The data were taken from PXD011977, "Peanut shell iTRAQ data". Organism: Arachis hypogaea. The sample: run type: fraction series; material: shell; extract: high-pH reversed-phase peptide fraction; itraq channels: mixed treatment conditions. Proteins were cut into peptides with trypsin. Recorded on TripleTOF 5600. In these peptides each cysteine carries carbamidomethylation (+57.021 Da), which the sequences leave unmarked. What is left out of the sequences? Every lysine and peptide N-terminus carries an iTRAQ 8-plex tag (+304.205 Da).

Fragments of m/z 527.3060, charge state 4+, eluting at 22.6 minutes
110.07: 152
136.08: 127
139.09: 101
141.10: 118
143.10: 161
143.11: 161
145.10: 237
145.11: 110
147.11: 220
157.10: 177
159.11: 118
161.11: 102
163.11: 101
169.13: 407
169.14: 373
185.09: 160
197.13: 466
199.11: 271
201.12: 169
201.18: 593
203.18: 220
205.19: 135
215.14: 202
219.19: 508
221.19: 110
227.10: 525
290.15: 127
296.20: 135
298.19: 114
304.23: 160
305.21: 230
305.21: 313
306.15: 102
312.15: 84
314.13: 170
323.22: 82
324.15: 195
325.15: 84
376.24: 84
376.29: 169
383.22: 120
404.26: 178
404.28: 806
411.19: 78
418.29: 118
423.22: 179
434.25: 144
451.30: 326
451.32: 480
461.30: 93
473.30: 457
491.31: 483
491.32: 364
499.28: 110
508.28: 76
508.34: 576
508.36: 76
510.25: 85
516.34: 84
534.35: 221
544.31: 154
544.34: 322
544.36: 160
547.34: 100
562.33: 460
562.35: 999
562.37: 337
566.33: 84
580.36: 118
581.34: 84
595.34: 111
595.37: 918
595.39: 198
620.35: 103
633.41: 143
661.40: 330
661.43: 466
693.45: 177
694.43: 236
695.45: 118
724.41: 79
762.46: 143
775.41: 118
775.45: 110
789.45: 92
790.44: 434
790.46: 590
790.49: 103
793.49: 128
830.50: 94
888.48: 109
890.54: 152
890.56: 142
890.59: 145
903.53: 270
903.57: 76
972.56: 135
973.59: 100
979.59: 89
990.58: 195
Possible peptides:
- VSAVEISPEPVVSGK 99%
Formula: C80[13C]14H160N22[15N]2O29
Precursor mass error: -11.6 ppm
Bonds covered: 13 of 14
Taxon: Arachis hypogaea
Precursor neutral mass: 2105.195 Da
Fragment matches: 562.35 b3; 595.37 y3; 404.28 b1; 790.46 b5; 508.34 y2; 491.31 b2; 451.32 y1; 661.43 b4; 473.30 b2-H2O; 544.34 b3-H2O; 305.21 whole tag; 903.53 b6; 694.43 y4; 534.35 a3; 324.15 internal PEP; 990.58 b7; 423.22 internal PEPV; 314.13 internal SPE; 376.29 a1; 762.46 a5; 890.56 y6; 296.20 internal PVV; 972.56 b7-H2O; 793.49 y5; 383.22 internal PVVS; 298.19 y3++; 306.15 internal PEP-H2O; 325.15 internal PEP 13C